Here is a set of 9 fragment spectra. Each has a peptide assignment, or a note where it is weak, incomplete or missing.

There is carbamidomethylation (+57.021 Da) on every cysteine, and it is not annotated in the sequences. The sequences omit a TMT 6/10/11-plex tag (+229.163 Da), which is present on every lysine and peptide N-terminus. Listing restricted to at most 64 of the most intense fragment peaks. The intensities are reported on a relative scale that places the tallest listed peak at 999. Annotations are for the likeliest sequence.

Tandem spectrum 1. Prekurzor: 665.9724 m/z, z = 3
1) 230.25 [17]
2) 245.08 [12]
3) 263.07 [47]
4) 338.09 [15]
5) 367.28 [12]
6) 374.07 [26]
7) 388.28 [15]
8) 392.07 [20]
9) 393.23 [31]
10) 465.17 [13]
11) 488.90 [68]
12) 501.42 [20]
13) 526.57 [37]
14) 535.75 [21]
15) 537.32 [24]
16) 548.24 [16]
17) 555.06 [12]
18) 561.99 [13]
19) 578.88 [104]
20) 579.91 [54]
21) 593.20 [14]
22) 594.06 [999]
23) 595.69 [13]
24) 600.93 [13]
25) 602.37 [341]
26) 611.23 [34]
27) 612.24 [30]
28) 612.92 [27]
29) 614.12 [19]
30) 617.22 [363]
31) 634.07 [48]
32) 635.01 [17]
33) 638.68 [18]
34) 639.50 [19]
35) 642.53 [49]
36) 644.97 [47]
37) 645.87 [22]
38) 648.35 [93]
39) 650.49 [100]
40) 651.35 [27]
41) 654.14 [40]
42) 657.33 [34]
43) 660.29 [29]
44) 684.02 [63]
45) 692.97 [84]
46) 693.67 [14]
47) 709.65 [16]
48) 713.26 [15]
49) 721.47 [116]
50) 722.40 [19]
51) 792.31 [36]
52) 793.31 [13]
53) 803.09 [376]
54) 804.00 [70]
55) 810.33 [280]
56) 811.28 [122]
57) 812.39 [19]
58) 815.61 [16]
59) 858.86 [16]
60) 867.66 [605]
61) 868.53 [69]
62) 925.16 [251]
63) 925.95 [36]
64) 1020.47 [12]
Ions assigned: y2 = 263.07, y3 = 392.07, y7 = 810.33, b6 2+ = 488.90, b8 2+ = 594.06, b9 2+ = 642.53, b10 2+ = 692.97, b11 2+ = 721.47, b12 2+ = 803.09, b13 2+ = 867.66, b13 3+ = 578.88, b14 2+ = 925.16, b14 3+ = 617.22, y3-H2O = 374.07, y7-H2O = 792.31, b10-H2O 2+ = 684.02, y7-H2O isotope = 793.31, y7 isotope = 811.28
Leading candidate: HNPHM[Oxidation]NPLPTGYEDE
Certainty: 0.99
Chemical formula: C83[13C]4H127N22[15N]O29S
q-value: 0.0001
Observed mass: 1994.895 Da

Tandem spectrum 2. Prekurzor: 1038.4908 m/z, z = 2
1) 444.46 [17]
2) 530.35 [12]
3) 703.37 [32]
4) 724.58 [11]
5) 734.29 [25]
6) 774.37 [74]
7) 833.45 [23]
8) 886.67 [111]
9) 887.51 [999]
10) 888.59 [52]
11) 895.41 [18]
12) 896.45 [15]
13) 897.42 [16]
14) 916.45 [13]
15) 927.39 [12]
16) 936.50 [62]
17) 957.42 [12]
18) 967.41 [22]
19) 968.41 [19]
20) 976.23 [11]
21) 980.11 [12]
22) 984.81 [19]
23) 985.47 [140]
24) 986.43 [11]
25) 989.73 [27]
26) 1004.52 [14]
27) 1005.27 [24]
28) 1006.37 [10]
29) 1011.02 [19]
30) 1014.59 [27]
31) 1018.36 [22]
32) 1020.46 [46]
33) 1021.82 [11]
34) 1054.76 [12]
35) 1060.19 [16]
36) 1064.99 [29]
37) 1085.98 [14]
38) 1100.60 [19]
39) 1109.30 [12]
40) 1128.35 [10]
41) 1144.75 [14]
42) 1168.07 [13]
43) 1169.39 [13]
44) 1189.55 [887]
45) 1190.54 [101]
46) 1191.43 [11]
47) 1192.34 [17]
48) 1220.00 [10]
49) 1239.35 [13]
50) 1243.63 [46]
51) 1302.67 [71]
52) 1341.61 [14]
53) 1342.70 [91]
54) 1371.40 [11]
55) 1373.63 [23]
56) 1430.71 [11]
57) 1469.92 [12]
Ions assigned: y6 = 734.29, y7 = 833.45, y10 = 1189.55, y11 = 1302.67, y12 = 1373.63, b4 = 703.37, b5 = 774.37, b6 = 887.51, b9 = 1243.63, b10 = 1342.70, b7-NH3 = 967.41, b6 isotope = 888.59, y10 isotope = 1190.54
Leading candidate: DQTEAIPCVVGDEEVW
Certainty: 0.90
Chemical formula: C87[13C]4H139N20[15N]O32S
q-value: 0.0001
Observed mass: 2074.967 Da

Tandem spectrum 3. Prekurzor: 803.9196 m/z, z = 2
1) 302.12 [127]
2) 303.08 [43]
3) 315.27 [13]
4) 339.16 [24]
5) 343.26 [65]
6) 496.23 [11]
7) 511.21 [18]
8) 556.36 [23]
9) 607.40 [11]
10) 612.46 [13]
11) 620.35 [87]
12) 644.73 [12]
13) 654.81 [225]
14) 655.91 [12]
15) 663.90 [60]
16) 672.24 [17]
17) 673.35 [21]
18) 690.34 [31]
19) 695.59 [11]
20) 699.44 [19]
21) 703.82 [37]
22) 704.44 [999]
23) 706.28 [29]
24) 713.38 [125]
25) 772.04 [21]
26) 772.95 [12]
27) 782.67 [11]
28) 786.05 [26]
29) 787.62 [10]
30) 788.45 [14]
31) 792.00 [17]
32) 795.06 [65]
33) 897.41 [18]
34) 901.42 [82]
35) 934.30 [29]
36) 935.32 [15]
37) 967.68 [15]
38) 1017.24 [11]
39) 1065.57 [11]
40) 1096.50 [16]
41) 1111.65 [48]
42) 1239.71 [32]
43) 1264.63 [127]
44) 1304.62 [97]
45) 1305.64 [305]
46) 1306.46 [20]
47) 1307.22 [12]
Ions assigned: y4 = 496.23, y6 = 706.28, y11 = 1264.63, b1 = 343.26, b6 = 901.42, b8 = 1111.65, b9 = 1239.71, a1 = 315.27, p-H2O 2+ = 795.06
Leading candidate: IPATCEPIQSVY
Certainty: 0.90
Chemical formula: C69[13C]4H116N15[15N]O22S
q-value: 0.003
Observed mass: 1605.825 Da

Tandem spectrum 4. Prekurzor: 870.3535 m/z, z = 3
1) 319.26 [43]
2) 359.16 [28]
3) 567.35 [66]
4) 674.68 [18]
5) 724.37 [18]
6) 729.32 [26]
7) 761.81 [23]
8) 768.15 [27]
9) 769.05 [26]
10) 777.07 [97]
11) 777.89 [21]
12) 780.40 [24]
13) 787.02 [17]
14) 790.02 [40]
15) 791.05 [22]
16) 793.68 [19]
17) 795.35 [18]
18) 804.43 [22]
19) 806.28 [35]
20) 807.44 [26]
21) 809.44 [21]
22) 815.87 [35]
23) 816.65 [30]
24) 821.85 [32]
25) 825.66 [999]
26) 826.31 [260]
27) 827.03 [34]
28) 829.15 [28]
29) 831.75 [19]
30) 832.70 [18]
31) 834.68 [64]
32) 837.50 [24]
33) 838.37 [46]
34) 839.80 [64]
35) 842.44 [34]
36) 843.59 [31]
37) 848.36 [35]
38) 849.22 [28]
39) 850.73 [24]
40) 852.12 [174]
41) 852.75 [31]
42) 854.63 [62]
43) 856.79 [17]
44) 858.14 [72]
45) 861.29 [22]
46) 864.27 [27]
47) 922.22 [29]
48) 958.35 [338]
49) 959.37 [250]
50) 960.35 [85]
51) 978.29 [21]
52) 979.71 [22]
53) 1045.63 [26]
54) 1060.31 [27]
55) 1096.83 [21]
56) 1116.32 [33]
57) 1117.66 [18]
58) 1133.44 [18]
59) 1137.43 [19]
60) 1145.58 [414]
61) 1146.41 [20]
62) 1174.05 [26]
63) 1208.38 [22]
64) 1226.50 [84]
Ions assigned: none
Leading candidate: none found
Observed mass: 2608.039 Da

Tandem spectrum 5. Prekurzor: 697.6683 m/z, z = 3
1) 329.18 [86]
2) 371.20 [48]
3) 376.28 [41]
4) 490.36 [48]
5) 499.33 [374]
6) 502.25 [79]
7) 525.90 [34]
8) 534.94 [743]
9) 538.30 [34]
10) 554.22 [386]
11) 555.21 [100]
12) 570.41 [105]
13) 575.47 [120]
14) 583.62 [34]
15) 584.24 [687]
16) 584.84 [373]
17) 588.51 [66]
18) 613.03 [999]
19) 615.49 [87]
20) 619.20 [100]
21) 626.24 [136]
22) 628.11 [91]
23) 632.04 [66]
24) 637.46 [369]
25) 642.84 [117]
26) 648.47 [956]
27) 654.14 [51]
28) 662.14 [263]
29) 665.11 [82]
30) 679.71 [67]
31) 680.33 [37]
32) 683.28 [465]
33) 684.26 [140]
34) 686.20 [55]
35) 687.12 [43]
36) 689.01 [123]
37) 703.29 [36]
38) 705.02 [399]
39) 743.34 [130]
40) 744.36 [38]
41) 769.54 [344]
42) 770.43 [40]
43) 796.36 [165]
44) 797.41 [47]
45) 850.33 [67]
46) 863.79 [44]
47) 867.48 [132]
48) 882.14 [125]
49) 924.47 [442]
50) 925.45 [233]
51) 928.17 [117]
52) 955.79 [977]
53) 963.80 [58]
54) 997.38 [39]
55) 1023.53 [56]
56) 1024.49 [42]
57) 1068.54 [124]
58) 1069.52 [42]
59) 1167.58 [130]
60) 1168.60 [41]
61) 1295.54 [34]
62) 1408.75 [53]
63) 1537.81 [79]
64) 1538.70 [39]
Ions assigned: y2 = 329.18, y4 = 554.22, y5 = 683.28, y6 = 796.36, y7 = 867.48, y8 = 924.47, y9 = 1023.53, b5 = 703.29, b7 = 997.38, b8 = 1068.54, b8 2+ = 534.94, b9 = 1167.58, b9 2+ = 584.24, b10 2+ = 613.03, b11 = 1295.54, b11 2+ = 648.47, b12 = 1408.75, b12 2+ = 705.02, b13 = 1537.81, b13 2+ = 769.54, b15 2+ = 882.14, b16 2+ = 955.79, b8-H2O 2+ = 525.90, b9-H2O 2+ = 575.47, b3-H2O or b7 2+ = 499.33, y4 isotope = 555.21, y5 isotope = 684.26, y6 isotope = 797.41, y8 isotope = 925.45, y9 isotope = 1024.49, b8 isotope = 1069.52, b9 isotope = 1168.60, b13 isotope = 1538.70
Leading candidate: TADGEFM[Oxidation]AVGAIEPQFY
Certainty: 0.99
Chemical formula: C92[13C]4H140N19[15N]O30S
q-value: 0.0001
Observed mass: 2089.983 Da

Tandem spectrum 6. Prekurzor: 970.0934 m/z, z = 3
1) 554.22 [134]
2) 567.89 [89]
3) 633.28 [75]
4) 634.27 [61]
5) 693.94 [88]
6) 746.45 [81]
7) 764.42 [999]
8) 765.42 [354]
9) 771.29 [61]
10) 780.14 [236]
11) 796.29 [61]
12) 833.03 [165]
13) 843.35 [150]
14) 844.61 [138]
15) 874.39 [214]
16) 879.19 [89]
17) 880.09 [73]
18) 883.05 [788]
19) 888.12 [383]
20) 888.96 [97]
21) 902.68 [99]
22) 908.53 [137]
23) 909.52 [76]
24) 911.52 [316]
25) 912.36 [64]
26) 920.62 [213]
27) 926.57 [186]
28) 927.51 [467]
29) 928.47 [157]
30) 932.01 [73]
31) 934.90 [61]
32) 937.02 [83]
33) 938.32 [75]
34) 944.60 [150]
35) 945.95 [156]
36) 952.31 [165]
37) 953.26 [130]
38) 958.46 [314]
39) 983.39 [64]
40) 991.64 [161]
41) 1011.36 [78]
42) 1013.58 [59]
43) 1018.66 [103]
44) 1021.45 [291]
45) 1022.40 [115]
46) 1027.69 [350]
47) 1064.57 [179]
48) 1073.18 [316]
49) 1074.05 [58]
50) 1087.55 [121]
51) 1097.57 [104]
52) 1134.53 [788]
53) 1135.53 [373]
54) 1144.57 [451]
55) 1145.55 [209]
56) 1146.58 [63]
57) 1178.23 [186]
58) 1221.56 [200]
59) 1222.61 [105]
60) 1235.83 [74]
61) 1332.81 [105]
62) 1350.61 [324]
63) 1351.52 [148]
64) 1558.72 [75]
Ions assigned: y5 = 554.22, y7 = 764.42, y8 = 927.51, y9 = 1087.55, y10 = 1144.57, y12 2+ = 693.94, y14 = 1558.72, y14 2+ = 780.14, y15 2+ = 844.61, y16 2+ = 888.12, y17 2+ = 944.60, b7 = 1021.45, b8 = 1134.53, b8 2+ = 567.89, b9 = 1221.56, b10 = 1350.61, b14 2+ = 883.05, b15 2+ = 911.52, b16 2+ = 991.64, b17 2+ = 1073.18, b19 2+ = 1178.23, b22 2+ = 1332.81, y7-H2O = 746.45, y7 isotope = 765.42, y8 isotope = 928.47, b7 isotope = 1022.40, b8 isotope = 1135.53, y10 isotope = 1145.55, b9 isotope = 1222.61, b10 isotope = 1351.52
Leading candidate: CEDCGGLLSEGDNQGCYPLDGHIL
Certainty: 0.99
Chemical formula: C117[13C]4H187N32[15N]O44S3
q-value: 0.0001
Observed mass: 2907.258 Da

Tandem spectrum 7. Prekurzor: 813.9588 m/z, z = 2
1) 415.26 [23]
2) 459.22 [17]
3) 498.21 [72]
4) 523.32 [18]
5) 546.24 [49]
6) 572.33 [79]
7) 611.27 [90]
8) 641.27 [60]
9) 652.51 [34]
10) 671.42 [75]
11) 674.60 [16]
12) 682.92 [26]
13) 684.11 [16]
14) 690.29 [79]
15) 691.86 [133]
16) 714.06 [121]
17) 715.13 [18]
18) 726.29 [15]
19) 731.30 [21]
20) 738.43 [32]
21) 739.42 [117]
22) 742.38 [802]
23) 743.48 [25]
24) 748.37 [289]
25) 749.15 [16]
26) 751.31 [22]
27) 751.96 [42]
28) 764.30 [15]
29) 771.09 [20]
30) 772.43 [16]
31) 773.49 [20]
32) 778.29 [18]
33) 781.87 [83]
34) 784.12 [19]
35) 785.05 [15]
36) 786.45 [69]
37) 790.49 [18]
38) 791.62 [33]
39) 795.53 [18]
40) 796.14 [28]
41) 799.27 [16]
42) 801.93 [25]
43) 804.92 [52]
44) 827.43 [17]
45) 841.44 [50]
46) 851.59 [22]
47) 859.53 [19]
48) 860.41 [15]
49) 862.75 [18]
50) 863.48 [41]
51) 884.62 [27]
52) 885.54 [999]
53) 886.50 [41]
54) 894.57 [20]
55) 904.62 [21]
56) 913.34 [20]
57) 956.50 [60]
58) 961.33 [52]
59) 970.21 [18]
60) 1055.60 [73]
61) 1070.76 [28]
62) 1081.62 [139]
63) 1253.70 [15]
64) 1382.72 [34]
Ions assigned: y5 = 546.24, y7 = 742.38, y8 = 841.44, y9 = 956.50, y10 = 1055.60, b4 = 572.33, b5 = 671.42, b6 = 786.45, b7 = 885.54, b9 = 1081.62, b11 = 1253.70, b12 = 1382.72, p-H2O 2+ = 804.92, y7 isotope = 743.48, b7 isotope = 886.50
Leading candidate: TGAIVDVPVGDELL
Certainty: 0.99
Chemical formula: C70[13C]4H124N15[15N]O24
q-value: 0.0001
Observed mass: 1625.903 Da

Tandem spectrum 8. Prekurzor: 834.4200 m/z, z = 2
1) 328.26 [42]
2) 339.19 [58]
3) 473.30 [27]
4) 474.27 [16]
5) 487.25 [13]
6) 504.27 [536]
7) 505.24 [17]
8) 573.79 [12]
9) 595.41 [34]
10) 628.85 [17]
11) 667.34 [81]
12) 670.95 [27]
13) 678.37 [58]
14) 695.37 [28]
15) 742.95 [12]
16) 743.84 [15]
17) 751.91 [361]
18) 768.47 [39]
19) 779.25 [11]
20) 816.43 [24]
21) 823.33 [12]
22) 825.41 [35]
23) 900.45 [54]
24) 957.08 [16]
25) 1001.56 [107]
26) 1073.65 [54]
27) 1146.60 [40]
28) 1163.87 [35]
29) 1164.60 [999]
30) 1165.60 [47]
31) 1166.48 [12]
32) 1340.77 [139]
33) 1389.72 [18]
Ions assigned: y4 = 504.27, y5 = 667.34, y6 = 768.47, b6 = 900.45, b7 = 1001.56, b8 = 1164.60, b10 = 1389.72, y4-NH3 = 487.25, b8-H2O = 1146.60, p-H2O 2+ = 825.41, y4 isotope = 505.24, b8 isotope = 1165.60
Leading candidate: SPEDELTYPQLF
Certainty: 0.90
Chemical formula: C74[13C]4H115N14[15N]O25
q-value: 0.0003
Observed mass: 1666.825 Da

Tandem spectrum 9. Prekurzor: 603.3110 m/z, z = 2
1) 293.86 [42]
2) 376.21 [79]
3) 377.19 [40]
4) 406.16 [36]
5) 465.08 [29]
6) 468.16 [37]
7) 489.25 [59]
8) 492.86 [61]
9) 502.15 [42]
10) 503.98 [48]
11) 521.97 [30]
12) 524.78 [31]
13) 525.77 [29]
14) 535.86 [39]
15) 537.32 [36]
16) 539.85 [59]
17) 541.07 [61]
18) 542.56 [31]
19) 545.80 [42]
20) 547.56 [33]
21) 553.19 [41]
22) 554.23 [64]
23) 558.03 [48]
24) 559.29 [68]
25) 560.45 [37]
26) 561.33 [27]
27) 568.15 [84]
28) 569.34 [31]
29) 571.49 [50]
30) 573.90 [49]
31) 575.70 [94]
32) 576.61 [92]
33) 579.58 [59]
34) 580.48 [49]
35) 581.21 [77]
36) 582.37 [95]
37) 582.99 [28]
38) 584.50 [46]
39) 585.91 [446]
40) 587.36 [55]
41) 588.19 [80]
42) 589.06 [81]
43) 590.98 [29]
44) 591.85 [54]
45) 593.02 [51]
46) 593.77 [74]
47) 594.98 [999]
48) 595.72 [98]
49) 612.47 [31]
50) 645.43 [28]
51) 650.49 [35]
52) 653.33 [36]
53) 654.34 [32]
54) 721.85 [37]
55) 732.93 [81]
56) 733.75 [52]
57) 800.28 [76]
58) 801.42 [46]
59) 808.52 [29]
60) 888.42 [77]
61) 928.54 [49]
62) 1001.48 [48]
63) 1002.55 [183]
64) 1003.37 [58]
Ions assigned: none
Leading candidate: no confident match
Observed mass: 1204.607 Da

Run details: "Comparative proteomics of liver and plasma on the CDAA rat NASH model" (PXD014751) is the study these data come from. The sample was taken from Rattus norvegicus. Rats were fed a choline-deficient L-amino acid-defined (CDAA) diet with cholesterol to induce NASH or a choline-supplemented (CSAA) control diet, and liver and plasma were profiled by TMT proteomics at 12 weeks to find fibrosis-predictive plasma biomarkers. Healthy and diseased animals were distributed equally across TMT plexes, and the results were integrated with liver RNA-Seq and histology. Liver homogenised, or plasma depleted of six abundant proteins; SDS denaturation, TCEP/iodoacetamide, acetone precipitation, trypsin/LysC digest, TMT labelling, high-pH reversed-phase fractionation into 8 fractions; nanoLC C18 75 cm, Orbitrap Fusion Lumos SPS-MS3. Sample conditions: strain: Han Wistar (RjHan:WI); time: 12 weeks on diet; diet: CDAA and CSAA animals mixed in one TMT plex. Proteins were subjected to digestion with trypsin. Data were collected with CID fragmentation on Orbitrap Fusion Lumos. Fragment m/z values are accurate only to about 0.5.